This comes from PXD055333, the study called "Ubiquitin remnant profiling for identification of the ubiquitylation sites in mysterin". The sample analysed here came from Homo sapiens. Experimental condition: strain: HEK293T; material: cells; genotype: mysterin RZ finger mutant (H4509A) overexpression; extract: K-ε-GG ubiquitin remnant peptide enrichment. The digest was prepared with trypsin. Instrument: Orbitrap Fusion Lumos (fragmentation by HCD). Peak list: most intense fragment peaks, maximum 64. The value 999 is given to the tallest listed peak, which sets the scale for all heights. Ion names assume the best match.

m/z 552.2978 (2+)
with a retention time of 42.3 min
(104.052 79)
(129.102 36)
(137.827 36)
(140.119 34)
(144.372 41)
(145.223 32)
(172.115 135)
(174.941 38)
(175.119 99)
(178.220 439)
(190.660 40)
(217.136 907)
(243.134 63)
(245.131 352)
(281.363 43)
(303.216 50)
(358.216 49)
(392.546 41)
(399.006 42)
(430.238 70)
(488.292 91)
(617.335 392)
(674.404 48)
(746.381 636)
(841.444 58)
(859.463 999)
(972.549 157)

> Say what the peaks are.
| m/z | ion |
|---|---|
| 175.119 | y1 |
| 488.292 | y3 |
| 617.335 | y4 |
| 746.381 | y5 |
| 859.463 | y6 |
| 430.238 | y6^2 |
| 972.549 | y7 |
| 245.131 | b2 |
| 358.216 | b3 |
| 841.444 | y6-H2O |
| 217.136 | a2 |
| 243.134 | int. IE |
| 104.052 | imm M |

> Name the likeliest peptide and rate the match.
1) MIIEEAK[GG]R: 98%